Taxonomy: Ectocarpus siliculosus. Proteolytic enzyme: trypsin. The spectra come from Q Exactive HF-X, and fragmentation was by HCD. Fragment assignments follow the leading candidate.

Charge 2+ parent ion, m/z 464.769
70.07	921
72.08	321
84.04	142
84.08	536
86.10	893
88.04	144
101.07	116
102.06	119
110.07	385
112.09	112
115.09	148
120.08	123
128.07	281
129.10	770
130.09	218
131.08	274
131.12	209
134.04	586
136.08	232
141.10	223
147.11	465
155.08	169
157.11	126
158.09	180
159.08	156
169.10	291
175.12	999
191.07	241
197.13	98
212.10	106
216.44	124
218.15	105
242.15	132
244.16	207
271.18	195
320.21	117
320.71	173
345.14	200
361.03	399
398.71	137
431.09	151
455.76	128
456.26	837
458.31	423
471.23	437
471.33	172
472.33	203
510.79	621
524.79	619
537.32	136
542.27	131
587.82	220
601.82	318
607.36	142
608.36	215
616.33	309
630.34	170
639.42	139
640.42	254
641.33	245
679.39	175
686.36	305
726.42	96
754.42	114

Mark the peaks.
72.08,imm. V
84.04,imm. Q-NH3
86.10,imm. L/I
88.04,imm. D
101.07,imm. Q
112.09,imm. R-NH3
157.11,y1-H2O
158.09,y1-NH3
175.12,y1
271.18,y2-NH3
455.76,prec-H2O++
456.26,prec-NH3++
458.31,y4
471.23,b4
542.27,b5
726.42,a7
754.42,b7

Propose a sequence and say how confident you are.
1) RAQDAVLR (confidence 98%)